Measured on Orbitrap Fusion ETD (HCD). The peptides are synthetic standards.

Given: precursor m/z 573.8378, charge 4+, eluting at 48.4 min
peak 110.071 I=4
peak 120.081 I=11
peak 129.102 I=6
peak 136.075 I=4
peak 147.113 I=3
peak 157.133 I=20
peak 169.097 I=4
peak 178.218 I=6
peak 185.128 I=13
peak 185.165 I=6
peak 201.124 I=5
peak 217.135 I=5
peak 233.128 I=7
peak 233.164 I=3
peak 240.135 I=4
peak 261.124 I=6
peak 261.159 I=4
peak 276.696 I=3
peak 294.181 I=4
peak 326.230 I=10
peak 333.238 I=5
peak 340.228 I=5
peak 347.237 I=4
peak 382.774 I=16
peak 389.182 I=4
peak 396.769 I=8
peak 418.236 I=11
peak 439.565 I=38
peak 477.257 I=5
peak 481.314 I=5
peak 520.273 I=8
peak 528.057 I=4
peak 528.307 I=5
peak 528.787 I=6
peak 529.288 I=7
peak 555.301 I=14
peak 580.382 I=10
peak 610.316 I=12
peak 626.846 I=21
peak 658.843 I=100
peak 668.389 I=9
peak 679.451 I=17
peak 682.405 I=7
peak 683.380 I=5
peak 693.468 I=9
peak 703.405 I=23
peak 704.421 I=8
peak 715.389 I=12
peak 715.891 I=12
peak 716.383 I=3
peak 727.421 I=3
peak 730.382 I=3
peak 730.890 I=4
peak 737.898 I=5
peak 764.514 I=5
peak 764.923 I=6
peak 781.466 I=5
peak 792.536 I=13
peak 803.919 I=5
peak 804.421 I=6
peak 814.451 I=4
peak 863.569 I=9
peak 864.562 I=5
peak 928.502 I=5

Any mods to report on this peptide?
Yes, the peptide carries oxidation on M14.

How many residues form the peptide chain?
Length: 21 residues.

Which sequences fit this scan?
AIPAAKLVVLPYQM[+15.9949]LLHAATR - confident

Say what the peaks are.
110.07 -> imm H, 136.08 -> imm Y, 157.13 -> a2, 169.10 -> int. PA, 185.13 -> b2, 233.13 -> int. PY-CO, 240.14 -> int. PAA, 261.12 -> int. PY, 261.16 -> y7^3, 389.18 -> int. PYQ, 418.24 -> y4, 439.57 -> y11^3, 477.26 -> y12^3, 481.31 -> int. PAAKL, 520.27 -> y9-NH3^2, 528.79 -> y9^2, 529.29 -> y9^2+i, 555.30 -> y5, 580.38 -> int. PAAKLV, 610.32 -> y10^2, 626.85 -> y11-CH4SO^2, 658.84 -> y11^2, 668.39 -> y6, 683.38 -> y12-CH4SO^2, 703.41 -> y19^3, 715.39 -> y12^2, 715.89 -> y12^2+i, 716.38 -> y12^2+2i, 764.92 -> y13^2, 781.47 -> y7, 814.45 -> y14^2, 863.57 -> b9, 864.56 -> b9+i, 928.50 -> y8

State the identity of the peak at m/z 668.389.
The identity of the m/z 668.389 peak is y6: the last 6 residues (LHAATR), charge 1+.

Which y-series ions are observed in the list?
y4, y5, y6, y7, y8, y9, y10, y11, y12, y13, y14 and y19.